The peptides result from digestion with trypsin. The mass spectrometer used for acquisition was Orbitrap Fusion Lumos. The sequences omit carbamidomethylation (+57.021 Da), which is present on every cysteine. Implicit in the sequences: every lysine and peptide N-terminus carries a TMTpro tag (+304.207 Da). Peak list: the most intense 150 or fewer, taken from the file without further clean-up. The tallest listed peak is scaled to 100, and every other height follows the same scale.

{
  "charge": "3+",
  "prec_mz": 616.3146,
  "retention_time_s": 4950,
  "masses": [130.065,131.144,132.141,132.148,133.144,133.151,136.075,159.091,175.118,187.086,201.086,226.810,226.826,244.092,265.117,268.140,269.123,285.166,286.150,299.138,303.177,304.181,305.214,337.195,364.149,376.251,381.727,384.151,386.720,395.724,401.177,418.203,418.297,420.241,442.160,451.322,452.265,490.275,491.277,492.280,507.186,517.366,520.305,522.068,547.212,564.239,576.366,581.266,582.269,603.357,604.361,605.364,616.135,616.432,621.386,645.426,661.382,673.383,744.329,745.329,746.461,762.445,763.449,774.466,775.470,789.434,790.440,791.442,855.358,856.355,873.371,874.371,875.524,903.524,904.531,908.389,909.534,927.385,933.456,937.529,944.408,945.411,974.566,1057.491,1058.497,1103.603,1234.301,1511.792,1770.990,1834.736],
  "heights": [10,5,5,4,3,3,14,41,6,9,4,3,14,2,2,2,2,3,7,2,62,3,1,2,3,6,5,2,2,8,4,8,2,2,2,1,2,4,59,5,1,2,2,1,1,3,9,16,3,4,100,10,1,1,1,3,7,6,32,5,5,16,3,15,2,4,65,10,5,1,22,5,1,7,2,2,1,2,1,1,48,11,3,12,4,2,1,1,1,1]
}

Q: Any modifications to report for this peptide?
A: No.

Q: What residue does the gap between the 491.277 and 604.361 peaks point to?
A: Here the gap is 113.084, a match for leucine or isoleucine (L/I) with its residue mass of 113.084.

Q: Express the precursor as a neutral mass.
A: The expression (m/z − 1.00728) × 3 evaluates to 1845.922 Da.

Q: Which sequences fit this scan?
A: ADLWLAEYYDQR (confidence 99%)

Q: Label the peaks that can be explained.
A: [(175.118, "y1 +R"), (303.177, "y2 +Q"), (418.203, "y3 +D"), (581.266, "y4 +Y"), (744.329, "y5 +Y"), (873.371, "y6 +E"), (944.408, "y7 +A"), (1057.491, "y8 +L"), (376.251, "b1 +A"), (491.277, "b2 +D"), (604.361, "b3 +L"), (790.440, "b4 +W"), (903.524, "b5 +L"), (974.566, "b6 +A"), (1103.603, "b7 +E"), (285.166, "y2-H2O"), (286.150, "y2-NH3"), (401.177, "y3-NH3"), (564.239, "y4-NH3"), (855.358, "y6-H2O"), (927.385, "y7-NH3"), (576.366, "a3"), (762.445, "a4"), (875.524, "a5"), (201.086, "int. AE"), (244.092, "int. DQ"), (364.149, "int. AEY"), (442.160, "int. YYD"), (136.075, "imm. Y"), (159.091, "imm. W"), (305.214, "intact tag"), (131.144, "reporter ion"), (132.141, "reporter ion"), (132.148, "reporter ion"), (133.144, "reporter ion"), (133.151, "reporter ion"), (304.181, "y2 iso1"), (492.280, "b2 iso1"), (582.269, "y4 iso1"), (605.364, "b3 iso1"), (745.329, "y5 iso1"), (763.449, "a4 iso1"), (791.442, "b4 iso1"), (856.355, "y6-H2O iso1"), (874.371, "y6 iso1"), (904.531, "b5 iso1"), (945.411, "y7 iso1"), (1058.497, "y8 iso1")]

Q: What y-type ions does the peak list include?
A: y1, y2, y3, y4, y5, y6, y7 and y8.

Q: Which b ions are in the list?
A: b1, b2, b3, b4, b5, b6 and b7.

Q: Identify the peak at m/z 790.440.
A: Ion b4 is the peak at m/z 790.440: the first 4 residues (ADLW), charge 1+.